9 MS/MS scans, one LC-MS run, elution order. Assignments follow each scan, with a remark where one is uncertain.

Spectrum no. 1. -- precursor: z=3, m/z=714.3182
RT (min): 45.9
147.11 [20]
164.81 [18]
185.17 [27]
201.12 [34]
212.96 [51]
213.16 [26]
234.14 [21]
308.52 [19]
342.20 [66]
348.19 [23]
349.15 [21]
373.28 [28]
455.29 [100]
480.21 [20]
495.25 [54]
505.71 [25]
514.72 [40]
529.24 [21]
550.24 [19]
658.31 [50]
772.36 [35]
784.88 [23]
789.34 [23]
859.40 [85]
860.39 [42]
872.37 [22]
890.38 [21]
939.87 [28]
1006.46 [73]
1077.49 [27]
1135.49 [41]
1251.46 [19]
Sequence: KGEQN(+0.98)SSGTSSAFSNYFNSK
Est. probability: 0.65
Also possible: KGEQ(+0.98)NSSGTSSAFSNYFNSK (prob. 0.30)
The peaks do not settle the modification site.
Protein: DAB adaptor protein 2 (DAB2, F1N371)
Interpreted peaks (first sequence):
147.11 [20] y1
164.81 [18] unassigned
185.17 [27] unassigned
201.12 [34] unassigned
212.96 [51] unassigned
213.16 [26] unassigned
234.14 [21] y2
308.52 [19] unassigned
342.20 [66] unassigned
348.19 [23] y3
349.15 [21] internal FSN
373.28 [28] unassigned
455.29 [100] unassigned
480.21 [20] b10-H2O 2+
495.25 [54] y4
505.71 [25] unassigned
514.72 [40] unassigned
529.24 [21] unassigned
550.24 [19] unassigned
658.31 [50] y5
772.36 [35] y6
784.88 [23] unassigned
789.34 [23] b8
859.40 [85] y7
860.39 [42] unassigned
872.37 [22] b9-H2O
890.38 [21] b9
939.87 [28] unassigned
1006.46 [73] y8
1077.49 [27] y9
1135.49 [41] b12
1251.46 [19] unassigned

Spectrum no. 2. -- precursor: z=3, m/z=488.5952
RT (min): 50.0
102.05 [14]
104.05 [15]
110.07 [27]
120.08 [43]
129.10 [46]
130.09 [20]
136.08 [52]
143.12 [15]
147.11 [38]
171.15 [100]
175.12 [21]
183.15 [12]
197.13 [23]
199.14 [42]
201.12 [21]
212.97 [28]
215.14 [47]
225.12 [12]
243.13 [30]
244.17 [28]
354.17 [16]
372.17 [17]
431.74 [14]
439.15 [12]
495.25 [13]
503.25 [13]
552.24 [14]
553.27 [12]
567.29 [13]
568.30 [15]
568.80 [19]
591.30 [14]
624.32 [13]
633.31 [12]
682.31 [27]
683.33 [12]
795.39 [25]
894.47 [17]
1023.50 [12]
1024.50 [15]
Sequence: VVELEVLDGHEPK
Est. probability: 0.99
Bond coverage: 9 of 12
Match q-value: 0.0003
Interpreted peaks:
102.05 [14] immonium E
104.05 [15] unassigned
110.07 [27] immonium H
120.08 [43] unassigned
129.10 [46] y1-H2O
130.09 [20] y1-NH3
136.08 [52] unassigned
143.12 [15] unassigned
147.11 [38] y1
171.15 [100] a2
175.12 [21] unassigned
183.15 [12] unassigned
197.13 [23] unassigned
199.14 [42] b2
201.12 [21] unassigned
212.97 [28] unassigned
215.14 [47] internal EL-CO
225.12 [12] internal EL-H2O
243.13 [30] internal EL
244.17 [28] y2
354.17 [16] internal ELE-H2O
372.17 [17] internal ELE
431.74 [14] unassigned
439.15 [12] internal DGHE
495.25 [13] unassigned
503.25 [13] y9-H2O 2+
552.24 [14] unassigned
553.27 [12] unassigned
567.29 [13] y5
568.30 [15] unassigned
568.80 [19] y10 2+
591.30 [14] unassigned
624.32 [13] y11-H2O 2+
633.31 [12] y11 2+
682.31 [27] y6
683.33 [12] unassigned
795.39 [25] y7
894.47 [17] y8
1023.50 [12] y9
1024.50 [15] unassigned

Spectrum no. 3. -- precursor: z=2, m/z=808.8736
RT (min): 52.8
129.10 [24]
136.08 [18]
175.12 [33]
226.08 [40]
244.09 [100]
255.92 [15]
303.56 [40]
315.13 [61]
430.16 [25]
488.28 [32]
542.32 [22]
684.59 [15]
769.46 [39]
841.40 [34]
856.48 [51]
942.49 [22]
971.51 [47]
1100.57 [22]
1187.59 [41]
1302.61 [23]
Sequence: (+27.99)-GSAADSEDSPAIEAIR
Est. probability: 0.90
Bond coverage: 9 of 15
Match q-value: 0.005
Protein: Delta-aminolevulinic acid dehydratase (ALAD, Q58DK5)
Interpreted peaks:
129.10 [24] unassigned
136.08 [18] unassigned
175.12 [33] y1
226.08 [40] b3-H2O
244.09 [100] b3
255.92 [15] unassigned
303.56 [40] unassigned
315.13 [61] b4
430.16 [25] b5
488.28 [32] y4
542.32 [22] unassigned
684.59 [15] unassigned
769.46 [39] y7
841.40 [34] unassigned
856.48 [51] y8
942.49 [22] unassigned
971.51 [47] y9
1100.57 [22] y10
1187.59 [41] y11
1302.61 [23] y12

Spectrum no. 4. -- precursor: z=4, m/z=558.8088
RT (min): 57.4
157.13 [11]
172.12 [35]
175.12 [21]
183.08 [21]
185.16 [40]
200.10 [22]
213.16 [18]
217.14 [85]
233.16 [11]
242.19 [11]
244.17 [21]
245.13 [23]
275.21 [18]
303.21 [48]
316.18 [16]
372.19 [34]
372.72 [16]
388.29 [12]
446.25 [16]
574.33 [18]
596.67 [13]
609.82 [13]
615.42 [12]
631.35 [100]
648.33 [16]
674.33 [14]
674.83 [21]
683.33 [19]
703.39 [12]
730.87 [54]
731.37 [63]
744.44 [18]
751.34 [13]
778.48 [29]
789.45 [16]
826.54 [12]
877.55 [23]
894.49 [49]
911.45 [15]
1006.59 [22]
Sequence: MLAQPLKDNDVEVYNIIKK with an M+1 precursor
Est. probability: 0.99
Bond coverage: 8 of 18
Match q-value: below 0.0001
Protein: Serine hydroxymethyltransferase, cytosolic (SHMT1, Q5E9P9)
Interpreted peaks:
157.13 [11] unassigned
172.12 [35] unassigned
175.12 [21] unassigned
183.08 [21] unassigned
185.16 [40] unassigned
200.10 [22] unassigned
213.16 [18] unassigned
217.14 [85] a2
233.16 [11] unassigned
242.19 [11] unassigned
244.17 [21] unassigned
245.13 [23] b2
275.21 [18] y2
303.21 [48] unassigned
316.18 [16] unassigned
372.19 [34] unassigned
372.72 [16] unassigned
388.29 [12] y3
446.25 [16] unassigned
574.33 [18] unassigned
596.67 [13] y15 3+
609.82 [13] unassigned
615.42 [12] y5
631.35 [100] unassigned
648.33 [16] unassigned
674.33 [14] unassigned
674.83 [21] unassigned
683.33 [19] internal PLKDND
703.39 [12] unassigned
730.87 [54] unassigned
731.37 [63] unassigned
744.44 [18] unassigned
751.34 [13] unassigned
778.48 [29] y6
789.45 [16] unassigned
826.54 [12] unassigned
877.55 [23] y7
894.49 [49] y15 2+
911.45 [15] unassigned
1006.59 [22] y8

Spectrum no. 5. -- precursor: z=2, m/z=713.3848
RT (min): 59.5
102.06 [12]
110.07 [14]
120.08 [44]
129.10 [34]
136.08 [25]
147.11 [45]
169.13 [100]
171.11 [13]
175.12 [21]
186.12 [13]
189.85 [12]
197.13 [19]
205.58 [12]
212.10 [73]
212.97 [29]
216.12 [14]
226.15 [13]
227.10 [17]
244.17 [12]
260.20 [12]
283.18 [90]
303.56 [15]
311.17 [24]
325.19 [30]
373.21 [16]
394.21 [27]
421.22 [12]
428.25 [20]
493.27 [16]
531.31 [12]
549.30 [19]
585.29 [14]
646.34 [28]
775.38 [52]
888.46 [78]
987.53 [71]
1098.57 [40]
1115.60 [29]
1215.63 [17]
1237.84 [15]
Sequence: GGPVQVLEDQE(+14.02)LK
Est. probability: 0.85
Also possible: anything else (prob. 0.15)
Bond coverage: 9 of 12
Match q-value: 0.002
Protein: Methanethiol oxidase (SELENBP1, Q2KJ32)
Interpreted peaks:
102.06 [12] immonium E
110.07 [14] unassigned
120.08 [44] unassigned
129.10 [34] y1-H2O
136.08 [25] unassigned
147.11 [45] y1
169.13 [100] internal PV-CO
171.11 [13] unassigned
175.12 [21] unassigned
186.12 [13] unassigned
189.85 [12] unassigned
197.13 [19] internal PV
205.58 [12] unassigned
212.10 [73] b3
212.97 [29] unassigned
216.12 [14] unassigned
226.15 [13] unassigned
227.10 [17] unassigned
244.17 [12] unassigned
260.20 [12] y2
283.18 [90] a4
303.56 [15] unassigned
311.17 [24] b4
325.19 [30] internal PVQ
373.21 [16] unassigned
394.21 [27] unassigned
421.22 [12] b5-H2O
428.25 [20] unassigned
493.27 [16] unassigned
531.31 [12] y4
549.30 [19] y9-H2O 2+
585.29 [14] unassigned
646.34 [28] y5
775.38 [52] y6
888.46 [78] y7
987.53 [71] y8
1098.57 [40] y9-NH3
1115.60 [29] y9
1215.63 [17] unassigned
1237.84 [15] unassigned

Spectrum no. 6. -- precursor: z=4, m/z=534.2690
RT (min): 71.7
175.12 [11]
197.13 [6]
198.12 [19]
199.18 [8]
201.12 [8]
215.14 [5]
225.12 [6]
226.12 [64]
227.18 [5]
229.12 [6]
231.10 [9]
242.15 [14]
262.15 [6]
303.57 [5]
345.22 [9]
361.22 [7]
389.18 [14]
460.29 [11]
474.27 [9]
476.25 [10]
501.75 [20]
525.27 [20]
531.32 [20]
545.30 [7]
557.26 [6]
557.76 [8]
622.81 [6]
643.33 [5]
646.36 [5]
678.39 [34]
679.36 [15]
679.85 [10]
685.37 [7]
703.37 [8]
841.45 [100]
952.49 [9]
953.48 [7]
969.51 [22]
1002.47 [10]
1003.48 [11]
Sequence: VESSALELTEEELGTAEAVR with an M+1 precursor
Est. probability: 0.90
Bond coverage: 7 of 19
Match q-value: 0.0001
Protein: 10-formyltetrahydrofolate dehydrogenase (ALDH1L1, E1BMG9)
Interpreted peaks:
175.12 [11] y1
197.13 [6] unassigned
198.12 [19] unassigned
199.18 [8] unassigned
201.12 [8] a2
215.14 [5] unassigned
225.12 [6] unassigned
226.12 [64] unassigned
227.18 [5] unassigned
229.12 [6] b2
231.10 [9] unassigned
242.15 [14] unassigned
262.15 [6] unassigned
303.57 [5] unassigned
345.22 [9] y3
361.22 [7] unassigned
389.18 [14] unassigned
460.29 [11] unassigned
474.27 [9] y4
476.25 [10] unassigned
501.75 [20] unassigned
525.27 [20] unassigned
531.32 [20] unassigned
545.30 [7] y5
557.26 [6] unassigned
557.76 [8] unassigned
622.81 [6] unassigned
643.33 [5] unassigned
646.36 [5] y6
678.39 [34] unassigned
679.36 [15] unassigned
679.85 [10] unassigned
685.37 [7] y7-H2O
703.37 [8] y7
841.45 [100] unassigned
952.49 [9] unassigned
953.48 [7] unassigned
969.51 [22] unassigned
1002.47 [10] unassigned
1003.48 [11] unassigned

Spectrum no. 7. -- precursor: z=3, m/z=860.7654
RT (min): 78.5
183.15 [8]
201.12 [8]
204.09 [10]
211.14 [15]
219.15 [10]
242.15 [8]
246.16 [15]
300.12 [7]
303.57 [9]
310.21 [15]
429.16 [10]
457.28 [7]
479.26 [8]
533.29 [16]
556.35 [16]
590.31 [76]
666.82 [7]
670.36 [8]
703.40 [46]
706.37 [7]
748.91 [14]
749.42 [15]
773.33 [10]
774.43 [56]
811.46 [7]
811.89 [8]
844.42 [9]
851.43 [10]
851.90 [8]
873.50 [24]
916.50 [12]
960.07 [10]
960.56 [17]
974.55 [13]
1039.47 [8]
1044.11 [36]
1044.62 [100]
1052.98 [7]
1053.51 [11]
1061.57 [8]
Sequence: VFPLVSC(+71.04)VSSPSDESTVALGC(+71.04)LAR with an M+1 precursor
Est. probability: 0.90
Bond coverage: 10 of 23
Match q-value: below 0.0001
Interpreted peaks:
183.15 [8] internal PL-CO
201.12 [8] internal TV
204.09 [10] unassigned
211.14 [15] internal PL
219.15 [10] a2
242.15 [8] internal ALG
246.16 [15] y2
300.12 [7] internal PSD
303.57 [9] unassigned
310.21 [15] internal PLV
429.16 [10] internal PSDE
457.28 [7] b4
479.26 [8] unassigned
533.29 [16] y4
556.35 [16] b5
590.31 [76] y5
666.82 [7] unassigned
670.36 [8] internal PLVSC(+71.04)V
703.40 [46] y6
706.37 [7] unassigned
748.91 [14] unassigned
749.42 [15] unassigned
773.33 [10] unassigned
774.43 [56] y7
811.46 [7] unassigned
811.89 [8] unassigned
844.42 [9] unassigned
851.43 [10] unassigned
851.90 [8] unassigned
873.50 [24] y8
916.50 [12] b8
960.07 [10] unassigned
960.56 [17] unassigned
974.55 [13] y9
1039.47 [8] unassigned
1044.11 [36] unassigned
1044.62 [100] unassigned
1052.98 [7] unassigned
1053.51 [11] y20-NH3 2+
1061.57 [8] unassigned

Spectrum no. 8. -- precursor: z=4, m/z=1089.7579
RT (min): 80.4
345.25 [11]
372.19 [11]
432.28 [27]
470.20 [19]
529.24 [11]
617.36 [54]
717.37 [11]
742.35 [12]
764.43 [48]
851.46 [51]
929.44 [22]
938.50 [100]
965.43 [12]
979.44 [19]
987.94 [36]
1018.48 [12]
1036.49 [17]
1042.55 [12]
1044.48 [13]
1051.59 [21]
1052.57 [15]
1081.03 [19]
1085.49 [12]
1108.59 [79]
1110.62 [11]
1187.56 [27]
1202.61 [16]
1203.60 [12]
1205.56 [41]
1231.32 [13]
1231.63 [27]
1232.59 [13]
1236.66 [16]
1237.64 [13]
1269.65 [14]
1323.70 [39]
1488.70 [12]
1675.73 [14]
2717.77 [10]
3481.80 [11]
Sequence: YLTLTHSC(+71.04)NTPWADNWLVDTGEDEAQSQGLSSFGQSVVK with an M+1 precursor
Est. probability: 0.45
Also possible: YLTLTHSC(+71.04)NTPWADNWLVDTGEDEAQ(+0.98)SQGLSSFGQSVVK (prob. 0.40)
A deamidated peptide is hard to tell from a heavier isotope of the unmodified one.
Protein: Dipeptidase 1 (DPEP1, Q3SZM7)
Interpreted peaks (first sequence):
345.25 [11] y3
372.19 [11] unassigned
432.28 [27] y4
470.20 [19] internal PWAD
529.24 [11] internal DNWL
617.36 [54] y6
717.37 [11] y14-H2O 2+
742.35 [12] unassigned
764.43 [48] y7
851.46 [51] y8
929.44 [22] unassigned
938.50 [100] y9
965.43 [12] unassigned
979.44 [19] b16-NH3 2+
987.94 [36] b16 2+
1018.48 [12] y20-H2O 2+
1036.49 [17] unassigned
1042.55 [12] unassigned
1044.48 [13] b17 2+
1051.59 [21] y10
1052.57 [15] unassigned
1081.03 [19] unassigned
1085.49 [12] b18-NH3 2+
1108.59 [79] y11
1110.62 [11] unassigned
1187.56 [27] b10-H2O
1202.61 [16] unassigned
1203.60 [12] unassigned
1205.56 [41] b10
1231.32 [13] unassigned
1231.63 [27] unassigned
1232.59 [13] unassigned
1236.66 [16] y12
1237.64 [13] unassigned
1269.65 [14] unassigned
1323.70 [39] y13
1488.70 [12] b12
1675.73 [14] unassigned
2717.77 [10] unassigned
3481.80 [11] unassigned

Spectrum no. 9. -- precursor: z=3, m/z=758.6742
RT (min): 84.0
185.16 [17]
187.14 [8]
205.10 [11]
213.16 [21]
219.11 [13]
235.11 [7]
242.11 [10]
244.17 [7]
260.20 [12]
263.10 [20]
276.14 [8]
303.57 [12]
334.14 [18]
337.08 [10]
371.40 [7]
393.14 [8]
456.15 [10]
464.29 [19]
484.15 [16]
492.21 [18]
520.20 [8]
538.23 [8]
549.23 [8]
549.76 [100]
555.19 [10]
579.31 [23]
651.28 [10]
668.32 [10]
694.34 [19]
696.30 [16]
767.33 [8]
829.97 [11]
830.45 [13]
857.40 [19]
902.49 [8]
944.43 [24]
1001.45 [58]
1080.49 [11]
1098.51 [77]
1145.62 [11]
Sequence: VLC(+47.98)QGFAFDFPGSYDDGFLK
Est. probability: 0.85
Also possible: anything else (prob. 0.15)
Bond coverage: 13 of 19
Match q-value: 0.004
Protein: Ribosyldihydronicotinamide dehydrogenase [quinone] (NQO2, Q3SZT2)
Interpreted peaks:
185.16 [17] a2
187.14 [8] unassigned
205.10 [11] internal GF
213.16 [21] b2
219.11 [13] internal FA
235.11 [7] internal FD-CO
242.11 [10] internal PGS
244.17 [7] unassigned
260.20 [12] y2
263.10 [20] internal FD
276.14 [8] internal GFA
303.57 [12] unassigned
334.14 [18] internal AFD
337.08 [10] internal C(+47.98)QG
371.40 [7] unassigned
393.14 [8] internal LC(+47.98)Q
456.15 [10] unassigned
464.29 [19] y4
484.15 [16] internal C(+47.98)QGF
492.21 [18] b4
520.20 [8] internal PGSYD
538.23 [8] unassigned
549.23 [8] b5
549.76 [100] y10 2+
555.19 [10] unassigned
579.31 [23] y5
651.28 [10] unassigned
668.32 [10] unassigned
694.34 [19] y6
696.30 [16] b6
767.33 [8] b7
829.97 [11] unassigned
830.45 [13] unassigned
857.40 [19] y7
902.49 [8] unassigned
944.43 [24] y8
1001.45 [58] y9
1080.49 [11] y10-H2O
1098.51 [77] y10
1145.62 [11] unassigned

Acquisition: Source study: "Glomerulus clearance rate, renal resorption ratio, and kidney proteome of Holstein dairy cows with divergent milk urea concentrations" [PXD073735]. The sample under study is from Bos taurus. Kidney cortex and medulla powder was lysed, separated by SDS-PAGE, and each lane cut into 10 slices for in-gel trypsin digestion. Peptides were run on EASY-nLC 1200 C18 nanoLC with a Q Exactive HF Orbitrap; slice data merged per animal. Recorded for this sample: strain: German Holstein; material: kidney cortex and medulla; medium: total mixed ration, 15% crude protein. Proteins were digested with trypsin. Note that the instrument was Q Exactive HF.